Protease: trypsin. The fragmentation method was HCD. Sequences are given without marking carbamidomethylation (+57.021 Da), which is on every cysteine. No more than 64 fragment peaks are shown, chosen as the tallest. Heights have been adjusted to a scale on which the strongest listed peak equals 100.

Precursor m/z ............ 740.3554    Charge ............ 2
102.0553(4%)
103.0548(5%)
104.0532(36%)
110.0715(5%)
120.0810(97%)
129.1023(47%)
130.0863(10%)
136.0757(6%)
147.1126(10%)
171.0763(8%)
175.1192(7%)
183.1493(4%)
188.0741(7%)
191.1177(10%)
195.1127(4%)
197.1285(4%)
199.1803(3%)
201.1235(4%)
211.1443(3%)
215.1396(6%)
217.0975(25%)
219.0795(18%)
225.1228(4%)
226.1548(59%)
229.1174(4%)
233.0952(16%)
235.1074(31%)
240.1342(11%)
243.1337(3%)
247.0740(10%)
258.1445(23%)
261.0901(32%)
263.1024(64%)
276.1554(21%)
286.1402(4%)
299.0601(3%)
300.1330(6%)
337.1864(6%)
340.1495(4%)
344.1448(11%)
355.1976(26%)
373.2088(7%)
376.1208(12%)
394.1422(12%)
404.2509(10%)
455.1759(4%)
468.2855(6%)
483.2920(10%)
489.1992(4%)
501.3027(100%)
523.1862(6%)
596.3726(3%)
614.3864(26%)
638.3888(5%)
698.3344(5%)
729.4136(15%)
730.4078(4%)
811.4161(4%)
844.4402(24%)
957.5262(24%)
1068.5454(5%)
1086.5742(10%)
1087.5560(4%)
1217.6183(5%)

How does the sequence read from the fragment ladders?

The precursor appears at m/z 740.3554 with charge 2+; its neutral mass is 1478.696 Da.

y series read C-terminus first; origin at water plus a proton (19.018):
y1 147.1126: +128.0948 = K
y2 276.1554: +129.0428 = E
y3 404.2509: +128.0955 = K
y4 501.3027: +97.0518 = P
y5 614.3864: +113.0837 = L/I
y6 729.4136: +115.0272 = D
y7 844.4402: +115.0266 = D
y8 957.5262: +113.0860 = L/I
y9 1086.5742: +129.0480 = E
y10 1217.6183: +131.0441 = M
Last y -> MH+ (whole peptide): 262.09 = a gap that fits D + F, or M + M (order open)

Series: b; read from: N-terminus; start: a proton (1.007):
b2 263.1024: +262.0951 = a gap that fits D + F, or M + M (order open)
b3 394.1422: +131.0398 = M
b4 523.1862: +129.0440 = E

Partial sequence: [gap 262.0951]MELDDLPKEK. Each L may be isoleucine.

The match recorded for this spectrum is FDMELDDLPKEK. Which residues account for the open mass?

- FD: calculated 262.095, observed 262.0951
Its calculated mass is 1478.696 Da, and the precursor gives 1478.696.

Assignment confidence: 0.99
Fragment matches: 102.0553: E immonium, 104.0532: M immonium, 120.0810: F immonium, 129.1023: y1-H2O, 130.0863: y1-NH3, 147.1126: y1, 183.1493: internal LP-CO, 201.1235: internal LD-CO, 211.1443: internal LP, 215.1396: internal EL-CO, 219.0795: internal DM-CO, 225.1228: internal EL-H2O, 226.1548: internal PK, 229.1174: internal LD, 233.0952: internal ME-CO, 235.1074: a2, 243.1337: internal EL, 247.0740: internal DM, 258.1445: y2-H2O, 261.0901: internal ME, 263.1024: b2, 276.1554: y2, 337.1864: internal PKE-H2O, 344.1448: internal LDD, 355.1976: internal PKE, 394.1422: b3, 404.2509: y3, 483.2920: y4-H2O, 489.1992: internal DMEL, 501.3027: y4, 523.1862: b4, 596.3726: y5-H2O, 614.3864: y5, 729.4136: y6, 844.4402: y7, 957.5262: y8, 1086.5742: y9, 1217.6183: y10